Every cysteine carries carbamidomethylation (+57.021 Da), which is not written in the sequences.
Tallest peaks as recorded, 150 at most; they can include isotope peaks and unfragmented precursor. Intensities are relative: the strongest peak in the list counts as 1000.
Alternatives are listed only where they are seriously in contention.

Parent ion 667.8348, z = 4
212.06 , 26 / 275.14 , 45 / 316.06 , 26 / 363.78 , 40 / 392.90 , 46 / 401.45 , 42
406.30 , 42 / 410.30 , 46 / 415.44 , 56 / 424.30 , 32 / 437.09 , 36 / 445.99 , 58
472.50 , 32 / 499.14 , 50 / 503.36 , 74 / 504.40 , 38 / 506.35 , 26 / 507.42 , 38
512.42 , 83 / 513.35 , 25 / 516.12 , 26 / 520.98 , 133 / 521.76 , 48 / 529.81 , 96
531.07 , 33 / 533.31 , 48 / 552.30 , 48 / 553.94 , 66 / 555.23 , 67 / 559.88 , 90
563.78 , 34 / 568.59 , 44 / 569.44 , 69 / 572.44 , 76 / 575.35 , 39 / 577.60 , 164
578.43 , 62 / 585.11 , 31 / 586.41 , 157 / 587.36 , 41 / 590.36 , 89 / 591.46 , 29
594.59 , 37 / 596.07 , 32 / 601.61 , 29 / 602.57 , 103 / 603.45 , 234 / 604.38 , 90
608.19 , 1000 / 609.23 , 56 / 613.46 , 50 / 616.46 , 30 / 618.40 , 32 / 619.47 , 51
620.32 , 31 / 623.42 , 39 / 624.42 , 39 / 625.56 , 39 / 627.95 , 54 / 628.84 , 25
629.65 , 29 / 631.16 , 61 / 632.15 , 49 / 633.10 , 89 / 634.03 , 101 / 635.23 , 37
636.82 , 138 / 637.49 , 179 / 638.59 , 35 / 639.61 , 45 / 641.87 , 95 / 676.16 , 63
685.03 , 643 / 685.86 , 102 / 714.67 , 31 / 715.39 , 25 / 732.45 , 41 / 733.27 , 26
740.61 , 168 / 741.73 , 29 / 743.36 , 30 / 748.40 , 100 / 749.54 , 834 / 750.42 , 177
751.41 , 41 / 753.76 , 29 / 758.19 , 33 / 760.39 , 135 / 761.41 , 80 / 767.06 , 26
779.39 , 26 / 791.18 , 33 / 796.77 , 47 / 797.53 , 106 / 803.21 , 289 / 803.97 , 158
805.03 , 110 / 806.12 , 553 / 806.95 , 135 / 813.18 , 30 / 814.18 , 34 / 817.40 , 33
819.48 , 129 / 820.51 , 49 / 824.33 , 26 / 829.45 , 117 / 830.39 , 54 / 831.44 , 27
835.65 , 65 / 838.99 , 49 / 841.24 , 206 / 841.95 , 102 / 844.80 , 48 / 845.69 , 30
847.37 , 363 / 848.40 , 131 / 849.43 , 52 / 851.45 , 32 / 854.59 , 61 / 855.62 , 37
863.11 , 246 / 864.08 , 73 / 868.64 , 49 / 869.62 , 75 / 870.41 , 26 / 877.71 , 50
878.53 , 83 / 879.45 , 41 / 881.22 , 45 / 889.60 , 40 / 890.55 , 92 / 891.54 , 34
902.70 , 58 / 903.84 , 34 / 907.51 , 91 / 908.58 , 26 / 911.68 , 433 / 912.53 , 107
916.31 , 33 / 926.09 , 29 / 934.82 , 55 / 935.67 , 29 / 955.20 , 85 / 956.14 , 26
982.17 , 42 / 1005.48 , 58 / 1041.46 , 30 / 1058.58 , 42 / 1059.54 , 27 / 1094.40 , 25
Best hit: FNDRLNSPNLEYSLDAASASLDKK (99%)
PTMs: none
Molecular formula: C115H182N32O41
Monoisotopic mass: 2667.3140 Da
Matched intensity: 49%
Backbone bonds with an ion: 16 of 23
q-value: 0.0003
Protein: Protein p97 cilium adhesin (P97, Q601L9)
Residues: 395-418
Precursor neutral mass: 2667.310 Da
Ions assigned: 608.19 y17³⁺ | 749.54 y14²⁺ | 685.03 y13²⁺ | 806.12 y15²⁺ | 911.68 y17²⁺ | 847.37 b7 | 803.21 y22³⁺ | 863.11 y16²⁺ | 603.45 y12²⁺ | 740.61 y14-H2O²⁺ | 586.41 b10²⁺ | 760.39 b6 | 848.40 b7 isotope | 819.48 y8 | 829.45 b7-H2O | 748.40 y7 | 529.81 b9²⁺ | 890.55 y9 | 559.88 y11²⁺ | 590.36 y5 | 955.20 y18²⁺ | 761.41 b6 isotope | 1005.48 y10 | 820.51 y8 isotope | 533.31 b4 | 275.14 y2 | 1058.58 b9 | 891.54 y9 isotope | 591.46 y5 isotope | 1059.54 b9 isotope

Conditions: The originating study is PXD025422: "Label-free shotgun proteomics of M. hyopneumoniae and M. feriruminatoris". Species listed for the study: Mesomycoplasma hyopneumoniae 232 and Mycoplasma feriruminatoris. Conditions of this sample: strain: 232; material: cells; medium: Hayflick medium without glucose with 0.5% sodium pyruvate; time: 48 h growth. Protease for the digest: trypsin. The measurements used LTQ Orbitrap Velos as the mass spectrometer and CID for fragmentation. Fragment tolerance: 0.5 m/z.